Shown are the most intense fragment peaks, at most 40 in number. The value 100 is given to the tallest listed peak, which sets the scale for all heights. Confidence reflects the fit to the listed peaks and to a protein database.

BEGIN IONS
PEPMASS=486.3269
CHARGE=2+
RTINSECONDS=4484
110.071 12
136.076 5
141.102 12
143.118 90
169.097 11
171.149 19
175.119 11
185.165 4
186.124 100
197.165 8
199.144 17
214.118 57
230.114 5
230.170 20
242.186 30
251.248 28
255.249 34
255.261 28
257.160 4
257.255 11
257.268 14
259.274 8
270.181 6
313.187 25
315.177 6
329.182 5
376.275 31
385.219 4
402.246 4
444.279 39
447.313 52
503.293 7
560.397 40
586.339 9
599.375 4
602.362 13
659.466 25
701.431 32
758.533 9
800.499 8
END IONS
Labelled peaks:
- internal VV-CO, 171.149
- a2, 186.124
- internal VV, 199.144
- b2, 214.118
- cleaved tag, 230.170
- b3, 313.187
- y1, 376.275
- y2, 447.313
- y3, 560.397
- y4, 659.466
- y5, 758.533
Plausible peptides:
- NVVVIAK[TMT6plex], confident
Modifications: a TMT 6/10/11-plex tag on K7 | Calculated monoisotopic mass: 970.6378 Da | Precursor error: +1.5 ppm | Backbone bonds with an ion: 5 of 6 | Neutral mass: 970.639 Da

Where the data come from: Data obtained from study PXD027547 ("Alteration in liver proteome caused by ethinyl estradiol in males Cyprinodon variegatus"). Sampled organism(s): Cyprinodon variegatus. The sample: run type: fraction series; material: liver; sex: male; TMT mix: 5 ethinyl estradiol 100 ng/L pools and 5 solvent control (DMSO) pools; time: 7 days exposure. Protease for the digest: trypsin. Tandem mass spectra were obtained on LTQ Orbitrap Elite.